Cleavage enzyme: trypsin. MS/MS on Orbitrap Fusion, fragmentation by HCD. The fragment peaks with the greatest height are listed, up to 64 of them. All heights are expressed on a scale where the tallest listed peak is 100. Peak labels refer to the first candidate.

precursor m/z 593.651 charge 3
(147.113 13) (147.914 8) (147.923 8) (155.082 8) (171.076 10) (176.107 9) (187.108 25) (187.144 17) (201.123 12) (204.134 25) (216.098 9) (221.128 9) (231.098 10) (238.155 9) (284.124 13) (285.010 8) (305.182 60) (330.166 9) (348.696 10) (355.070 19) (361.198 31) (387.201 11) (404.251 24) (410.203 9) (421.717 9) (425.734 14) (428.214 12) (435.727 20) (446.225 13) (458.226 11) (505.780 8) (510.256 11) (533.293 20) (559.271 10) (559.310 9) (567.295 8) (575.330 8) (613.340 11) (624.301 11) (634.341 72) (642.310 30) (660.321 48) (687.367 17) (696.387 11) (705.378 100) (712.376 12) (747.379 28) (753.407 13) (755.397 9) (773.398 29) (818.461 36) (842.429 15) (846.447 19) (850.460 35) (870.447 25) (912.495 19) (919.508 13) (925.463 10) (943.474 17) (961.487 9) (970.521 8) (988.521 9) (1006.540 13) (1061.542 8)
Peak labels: 147.113 is y1 +K, 204.134 is y2 +G, 305.182 is y3 +T, 404.251 is y4 +V, 533.293 is y5 +E, 634.341 is y6 +T, 705.378 is y7 +A, 818.461 is y8 +L, 919.508 is y9 +T, 1006.540 is y10 +S, 458.226 is b4, 559.271 is b5 +T, 660.321 is b6 +T, 773.398 is b7 +I, 387.201 is b7^2+, 961.487 is b9 +ST, 687.367 is y7-H2O, 642.310 is b6-H2O, 755.397 is b7-H2O, 842.429 is b8-H2O, 421.717 is b8-H2O^2+, 943.474 is b9-H2O, 187.108 is a2, 201.123 is int. IS, 231.098 is int. TE, 330.166 is int. TEV, 446.225 is int. KDTT
Candidate sequences: {"DVKDTTISTLATEVTGK": "99%"}
Modified residues: none
Molecular formula: C75H131N19O30
Monoisotopic mass: 1777.9309 Da
Intensity explained: 58%
Bonds covered: 13 of 16
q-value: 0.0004